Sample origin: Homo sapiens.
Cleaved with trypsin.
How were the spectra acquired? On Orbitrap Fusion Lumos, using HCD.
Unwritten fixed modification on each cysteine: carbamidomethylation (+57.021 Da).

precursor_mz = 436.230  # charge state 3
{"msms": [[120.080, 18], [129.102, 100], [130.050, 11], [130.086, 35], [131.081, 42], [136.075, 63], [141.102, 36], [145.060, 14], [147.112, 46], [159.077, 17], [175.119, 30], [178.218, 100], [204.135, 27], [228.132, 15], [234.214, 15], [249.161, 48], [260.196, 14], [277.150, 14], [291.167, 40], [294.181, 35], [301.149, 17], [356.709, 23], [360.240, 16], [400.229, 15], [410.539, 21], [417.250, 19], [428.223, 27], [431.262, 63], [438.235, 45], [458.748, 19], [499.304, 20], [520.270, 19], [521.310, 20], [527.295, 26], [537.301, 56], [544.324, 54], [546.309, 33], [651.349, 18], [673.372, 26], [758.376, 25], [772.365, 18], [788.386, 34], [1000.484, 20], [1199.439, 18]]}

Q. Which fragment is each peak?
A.
- y1+ +K, 147.112
- y2+ +L, 260.196
- y4+ +GN, 431.262
- y6+ +NQ, 673.372
- y7+ +D, 788.386
- b2+ +LY, 277.150
- y1-H2O+, 129.102
- y1-NH3+, 130.086
- a2+, 249.161
- imm(Y), 136.075

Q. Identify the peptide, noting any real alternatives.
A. LYK[GG]DNQGNLK, probability 99%

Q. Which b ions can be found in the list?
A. b2.

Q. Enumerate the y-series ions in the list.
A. y1, y2, y4, y6 and y7.

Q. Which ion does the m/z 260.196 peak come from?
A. The peak at m/z 260.196 belongs to y2+, i.e. the last 2 residues (LK), charge 1+.